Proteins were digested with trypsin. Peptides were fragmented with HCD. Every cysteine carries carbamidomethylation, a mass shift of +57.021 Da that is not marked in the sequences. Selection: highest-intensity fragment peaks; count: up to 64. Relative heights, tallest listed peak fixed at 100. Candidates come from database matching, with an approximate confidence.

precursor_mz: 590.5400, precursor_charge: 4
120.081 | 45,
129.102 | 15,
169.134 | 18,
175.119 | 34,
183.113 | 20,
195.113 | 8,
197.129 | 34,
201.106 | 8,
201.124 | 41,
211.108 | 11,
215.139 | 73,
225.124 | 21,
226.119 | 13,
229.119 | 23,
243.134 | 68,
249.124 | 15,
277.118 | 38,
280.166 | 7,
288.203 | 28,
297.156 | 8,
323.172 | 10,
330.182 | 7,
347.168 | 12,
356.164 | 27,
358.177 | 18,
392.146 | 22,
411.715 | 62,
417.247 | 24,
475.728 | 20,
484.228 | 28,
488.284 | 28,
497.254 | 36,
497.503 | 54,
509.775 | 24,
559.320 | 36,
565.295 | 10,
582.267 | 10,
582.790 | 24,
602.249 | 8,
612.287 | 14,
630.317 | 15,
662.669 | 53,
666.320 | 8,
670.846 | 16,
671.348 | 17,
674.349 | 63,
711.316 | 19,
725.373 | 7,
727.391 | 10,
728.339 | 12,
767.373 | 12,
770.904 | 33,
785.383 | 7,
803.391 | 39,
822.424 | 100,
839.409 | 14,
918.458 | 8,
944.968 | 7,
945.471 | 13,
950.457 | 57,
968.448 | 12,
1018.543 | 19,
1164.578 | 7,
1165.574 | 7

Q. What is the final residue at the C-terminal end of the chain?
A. R, that is, arginine.

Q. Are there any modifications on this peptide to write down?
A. No modifications to list.

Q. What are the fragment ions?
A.
y1 +R	175.119
y3 +GD	347.168
y4 +H	484.228
y5 +Q	612.287
y6 +L	725.373
y7 +P	822.424
y7++	411.715
y9 +PV	1018.543
y9++	509.775
y17++	944.968
y17+++	630.317
y18+++ +P	662.669
y18++++	497.254
b2 +EL	243.134
b7	767.373
y10-H2O++	565.295
b2-H2O	225.124
b3-H2O	356.164
a2	215.139
int. PQA	297.156
int. PPQ	323.172
int. PPQAGM	582.267
y18++++ iso1	497.503
y17++ iso1	945.471

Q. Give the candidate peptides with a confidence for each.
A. ELMPPQAGMEKEPVPLQHGDR (90%)